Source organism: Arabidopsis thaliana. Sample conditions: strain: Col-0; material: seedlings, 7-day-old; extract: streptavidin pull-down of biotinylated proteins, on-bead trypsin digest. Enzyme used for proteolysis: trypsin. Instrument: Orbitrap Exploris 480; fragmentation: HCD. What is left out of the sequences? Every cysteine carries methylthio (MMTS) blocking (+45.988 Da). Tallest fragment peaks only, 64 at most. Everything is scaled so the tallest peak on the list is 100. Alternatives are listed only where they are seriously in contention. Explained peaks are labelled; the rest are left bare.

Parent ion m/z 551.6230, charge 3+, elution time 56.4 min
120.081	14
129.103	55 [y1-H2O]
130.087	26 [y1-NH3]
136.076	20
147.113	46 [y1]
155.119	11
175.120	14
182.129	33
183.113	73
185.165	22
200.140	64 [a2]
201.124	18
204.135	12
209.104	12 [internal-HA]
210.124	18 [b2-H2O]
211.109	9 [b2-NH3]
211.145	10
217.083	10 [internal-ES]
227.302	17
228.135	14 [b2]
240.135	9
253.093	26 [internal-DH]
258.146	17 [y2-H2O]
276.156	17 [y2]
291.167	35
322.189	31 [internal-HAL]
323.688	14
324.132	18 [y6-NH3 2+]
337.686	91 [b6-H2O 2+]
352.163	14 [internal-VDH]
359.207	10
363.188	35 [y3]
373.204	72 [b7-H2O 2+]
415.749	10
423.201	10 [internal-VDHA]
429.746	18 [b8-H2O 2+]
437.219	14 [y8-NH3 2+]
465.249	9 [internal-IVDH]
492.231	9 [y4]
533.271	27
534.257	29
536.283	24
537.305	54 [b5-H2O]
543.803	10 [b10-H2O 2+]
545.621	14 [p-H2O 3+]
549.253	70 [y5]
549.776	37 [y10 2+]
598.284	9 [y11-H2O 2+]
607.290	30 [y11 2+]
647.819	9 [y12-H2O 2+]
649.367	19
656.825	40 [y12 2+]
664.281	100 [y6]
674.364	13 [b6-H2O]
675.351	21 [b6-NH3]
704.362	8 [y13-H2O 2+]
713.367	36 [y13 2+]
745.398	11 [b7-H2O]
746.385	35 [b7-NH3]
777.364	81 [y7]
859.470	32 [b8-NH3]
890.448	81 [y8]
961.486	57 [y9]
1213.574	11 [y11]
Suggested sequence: QVIVDHALIN(deam)GESEK (99%)
Calculated monoisotopic mass: 1651.8417 Da; Precursor mass error: +3.3 ppm; Explained intensity: 77%; Cleavages seen: 13 of 14; Observed mass: 1651.847 Da